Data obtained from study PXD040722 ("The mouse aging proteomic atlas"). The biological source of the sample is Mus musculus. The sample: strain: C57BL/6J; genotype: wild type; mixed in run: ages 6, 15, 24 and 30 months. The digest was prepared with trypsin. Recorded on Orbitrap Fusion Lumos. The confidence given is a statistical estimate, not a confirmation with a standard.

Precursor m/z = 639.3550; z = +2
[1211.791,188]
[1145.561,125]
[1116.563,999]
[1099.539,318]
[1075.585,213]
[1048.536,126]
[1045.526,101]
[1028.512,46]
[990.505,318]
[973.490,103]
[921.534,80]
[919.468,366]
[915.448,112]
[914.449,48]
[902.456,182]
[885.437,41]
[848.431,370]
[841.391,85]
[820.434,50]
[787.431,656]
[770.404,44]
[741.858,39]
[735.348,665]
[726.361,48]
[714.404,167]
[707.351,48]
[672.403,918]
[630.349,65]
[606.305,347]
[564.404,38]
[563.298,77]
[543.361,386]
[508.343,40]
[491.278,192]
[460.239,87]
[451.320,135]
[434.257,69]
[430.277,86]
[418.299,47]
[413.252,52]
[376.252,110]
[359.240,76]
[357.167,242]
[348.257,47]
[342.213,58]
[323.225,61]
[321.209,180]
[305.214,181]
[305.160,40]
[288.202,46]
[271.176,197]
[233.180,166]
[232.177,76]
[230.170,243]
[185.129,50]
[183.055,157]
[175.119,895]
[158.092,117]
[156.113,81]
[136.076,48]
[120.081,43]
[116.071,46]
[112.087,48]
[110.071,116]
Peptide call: [TMTpro]-ADDELAALR
Confidence in the match: 99%
Mods: a TMTpro tag on the N-terminus | Molecular formula: C48[13C]7H93N13[15N]2O19 | Calculated monoisotopic mass: 1276.6948 Da | Intensity explained: 58% | Backbone bonds with an ion: 8 of 8 | Protein: Nestin (Nes, Q6P5H2) | Location: 56-64 | Species: Mus musculus | Neutral mass: 1276.695 Da | Order not shown by the fragments: none
Assigned peaks: 175.119 y1+, 288.202 y2+, 359.240 y3+, 430.277 y4+, 543.361 y5+, 672.403 y6+, 787.431 y7+, 902.456 y8+, 376.252 b1+, 491.278 b2+, 606.305 b3+, 735.348 b4+, 848.431 b5+, 919.468 b6+, 990.505 b7+, 158.092 y1-NH3+, 271.176 y2-NH3+, 342.213 y3-NH3+, 413.252 y4-NH3+, 770.404 y7-NH3+, 885.437 y8-NH3+, 348.257 a1+, 707.351 a4+, 820.434 a5+, 630.349 precursor-H2O++, 185.129 internal LA, 112.087 immonium R-NH3, 305.214 intact tag